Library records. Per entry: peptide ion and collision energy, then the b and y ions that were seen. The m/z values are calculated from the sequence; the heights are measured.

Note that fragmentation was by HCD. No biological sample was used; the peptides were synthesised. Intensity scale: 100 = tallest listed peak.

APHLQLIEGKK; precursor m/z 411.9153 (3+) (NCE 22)
mz 461.272 intens 100 [y4]
mz 660.383 intens 71 [b6]
mz 533.324 intens 50 [y9^2]
mz 574.356 intens 33 [y5]
mz 581.851 intens 30 [y10^2]
mz 547.299 intens 24 [b5]
mz 332.229 intens 19 [y3]
mz 330.695 intens 18 [b6^2]
mz 287.682 intens 12 [y5^2]
mz 169.097 intens 11 [b2]
mz 274.153 intens 10 [b5^2]
mz 687.440 intens 9 [y6]
mz 387.237 intens 7 [b7^2]
mz 464.795 intens 7 [y8^2]
mz 773.467 intens 6 [b7]
mz 147.113 intens 5 [y1]
mz 344.224 intens 5 [y6^2]
mz 231.140 intens 4 [y4^2]
mz 306.156 intens 4 [b3]
mz 419.240 intens 2 [b4]
mz 451.758 intens 2 [b8^2]
mz 815.499 intens 1 [y7]
mz 928.583 intens 1 [y8]

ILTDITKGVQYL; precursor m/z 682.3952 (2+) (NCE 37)
mz 227.175 intens 100 [b2]
mz 295.165 intens 57 [y2]
mz 707.409 intens 38 [y6]
mz 443.250 intens 37 [b4]
mz 808.456 intens 33 [y7]
mz 132.102 intens 27 [y1]
mz 1137.615 intens 24 [y10]
mz 842.498 intens 14 [b8]
mz 921.540 intens 14 [y8]
mz 328.223 intens 12 [b3]
mz 941.567 intens 12 [b9]
mz 1036.567 intens 10 [y9]
mz 423.224 intens 7 [y3]
mz 1069.625 intens 7 [b10]
mz 556.334 intens 6 [b5]
mz 657.382 intens 4 [b6]
mz 1250.699 intens 4 [y11]
mz 785.477 intens 3 [b7]
mz 522.292 intens 2 [y4]
mz 579.314 intens 2 [y5]
mz 616.848 intens 2 [b11^2]
mz 1232.688 intens 1 [b11]

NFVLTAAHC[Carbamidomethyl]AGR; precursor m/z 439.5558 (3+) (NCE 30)
mz 422.198 intens 100 [y8^2]
mz 478.740 intens 83 [y9^2]
mz 463.208 intens 56 [y4]
mz 843.389 intens 56 [y8]
mz 600.267 intens 55 [y5]
mz 742.341 intens 46 [y7]
mz 300.637 intens 45 [y5^2]
mz 671.304 intens 44 [y6]
mz 371.674 intens 41 [y7^2]
mz 528.274 intens 29 [y10^2]
mz 262.119 intens 28 [b2]
mz 336.156 intens 28 [y6^2]
mz 361.187 intens 15 [b3]
mz 303.178 intens 13 [y3]
mz 175.119 intens 8 [y1]
mz 956.473 intens 7 [y9]
mz 232.140 intens 5 [y2]
mz 601.809 intens 5 [y11^2]

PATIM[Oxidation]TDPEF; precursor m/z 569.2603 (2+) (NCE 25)
mz 166.086 intens 100 [y1]
mz 746.339 intens 74 [b7]
mz 972.434 intens 51 [b9]
mz 392.182 intens 34 [y3]
mz 530.264 intens 10 [b5]
mz 383.229 intens 6 [b4]
mz 270.145 intens 4 [b3]
mz 631.312 intens 4 [b6]
mz 295.129 intens 3 [y2]
mz 507.209 intens 3 [y4]
mz 843.392 intens 2 [b8]

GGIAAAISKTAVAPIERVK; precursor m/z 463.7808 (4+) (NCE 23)
mz 542.330 intens 100 [y10^2]
mz 518.651 intens 37 [y15^3]
mz 371.235 intens 19 [y6^2]
mz 494.972 intens 10 [y14^3]
mz 580.024 intens 9 [y17^3]
mz 741.462 intens 9 [y6]
mz 228.134 intens 8 [b3]
mz 406.753 intens 5 [y7^2]
mz 471.293 intens 4 [y13^3]
mz 649.893 intens 4 [y12^2]
mz 706.435 intens 4 [y13^2]
mz 741.954 intens 4 [y14^2]
mz 299.171 intens 3 [b4]
mz 531.325 intens 3 [y4]
mz 115.050 intens 2 [b2]
mz 456.287 intens 2 [y8^2]
mz 606.377 intens 2 [y11^2]
mz 777.472 intens 2 [y15^2]
mz 147.113 intens 1 [y1]
mz 491.806 intens 1 [y9^2]
mz 644.409 intens 1 [y5]

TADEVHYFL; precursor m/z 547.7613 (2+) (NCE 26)
mz 922.430 intens 100 [y7]
mz 173.092 intens 59 [b2]
mz 993.468 intens 19 [y8]
mz 963.421 intens 17 [b8]
mz 579.293 intens 16 [y4]
mz 132.102 intens 15 [y1]
mz 816.352 intens 15 [b7]
mz 807.404 intens 12 [y6]
mz 288.119 intens 11 [b3]
mz 678.361 intens 11 [y5]
mz 408.680 intens 10 [b7^2]
mz 279.170 intens 9 [y2]
mz 653.289 intens 8 [b6]
mz 482.214 intens 7 [b8^2]
mz 417.162 intens 4 [b4]
mz 497.237 intens 2 [y8^2]
mz 516.230 intens 2 [b5]
mz 442.234 intens 1 [y3]

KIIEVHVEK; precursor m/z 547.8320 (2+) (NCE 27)
mz 853.478 intens 100 [y7]
mz 966.562 intens 46 [y8]
mz 740.394 intens 31 [y6]
mz 242.186 intens 15 [b2]
mz 474.779 intens 15 [b8^2]
mz 512.283 intens 14 [y4]
mz 611.351 intens 14 [y5]
mz 276.155 intens 13 [y2]
mz 819.509 intens 12 [b7]
mz 948.551 intens 12 [b8]
mz 147.113 intens 11 [y1]
mz 375.224 intens 9 [y3]
mz 483.785 intens 9 [y8^2]
mz 720.440 intens 8 [b6]
mz 355.270 intens 7 [b3]
mz 583.381 intens 5 [b5]
mz 360.724 intens 4 [b6^2]
mz 427.243 intens 4 [y7^2]
mz 410.258 intens 3 [b7^2]

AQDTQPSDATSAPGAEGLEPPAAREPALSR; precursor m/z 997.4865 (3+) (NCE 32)
mz 1224.112 intens 100 [y25^2]
mz 909.479 intens 34 [y18^2]
mz 1074.556 intens 22 [y22^2]
mz 200.103 intens 21 [b2]
mz 582.828 intens 18 [y11^2]
mz 988.513 intens 13 [y20^2]
mz 315.130 intens 12 [b3]
mz 416.178 intens 12 [b4]
mz 1039.037 intens 12 [y21^2]
mz 1164.648 intens 9 [y11]
mz 944.997 intens 8 [y19^2]
mz 1175.585 intens 8 [y24^2]
mz 543.325 intens 6 [y5]
mz 544.236 intens 6 [b5]
mz 732.402 intens 6 [y14^2]
mz 1132.069 intens 5 [y23^2]
mz 175.119 intens 4 [y1]
mz 1396.178 intens 4 [y28^2]
mz 1288.141 intens 3 [y26^2]
mz 1338.665 intens 3 [y27^2]
mz 860.952 intens 1 [y17^2]

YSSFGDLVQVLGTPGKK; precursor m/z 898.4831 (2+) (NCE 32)
mz 429.282 intens 100 [y4]
mz 1139.715 intens 100 [y11]
mz 1026.631 intens 98 [y10]
mz 927.562 intens 72 [y9]
mz 799.504 intens 69 [y8]
mz 587.351 intens 44 [y6]
mz 1254.742 intens 44 [y12]
mz 700.435 intens 43 [y7]
mz 530.330 intens 37 [y5]
mz 1311.763 intens 35 [y13]
mz 657.251 intens 30 [b6]
mz 542.225 intens 28 [b5]
mz 338.135 intens 23 [b3]
mz 332.229 intens 20 [y3]
mz 773.435 intens 16 [y15^2]
mz 147.113 intens 15 [y1]
mz 251.103 intens 15 [b2]
mz 485.203 intens 12 [b4]
mz 816.951 intens 11 [y16^2]
mz 1458.832 intens 10 [y14]
mz 729.919 intens 9 [y14^2]
mz 656.385 intens 7 [y13^2]
mz 770.336 intens 7 [b7]
mz 1545.864 intens 7 [y15]
mz 275.208 intens 6 [y2]
mz 869.404 intens 6 [b8]
mz 1096.531 intens 5 [b10]
mz 997.463 intens 4 [b9]
mz 570.361 intens 2 [y11^2]
mz 627.874 intens 2 [y12^2]
mz 1209.615 intens 2 [b11]
mz 1632.896 intens 1 [y16]

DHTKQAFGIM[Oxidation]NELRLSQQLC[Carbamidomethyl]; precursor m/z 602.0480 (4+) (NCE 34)
mz 179.048 intens 100 [y1]
mz 253.093 intens 14 [b2]
mz 292.133 intens 14 [y2]
mz 499.756 intens 5 [b9^2]
mz 354.141 intens 4 [b3]
mz 619.981 intens 4 [b16^3]
mz 662.667 intens 4 [b17^3]
mz 573.274 intens 3 [b10^2]
mz 993.497 intens 3 [b17^2]
mz 1057.526 intens 3 [b18^2]
mz 414.704 intens 2 [b7^2]
mz 443.214 intens 2 [b8^2]
mz 482.236 intens 2 [b4]
mz 553.275 intens 2 [b14^3]
mz 590.970 intens 2 [b15^3]
mz 630.296 intens 2 [b11^2]
mz 681.331 intens 2 [b6]
mz 694.817 intens 2 [b12^2]
mz 828.400 intens 2 [b7]
mz 829.409 intens 2 [b14^2]
mz 885.421 intens 2 [b8]
mz 929.467 intens 2 [b16^2]
mz 998.505 intens 2 [b9]
mz 610.294 intens 1 [b5]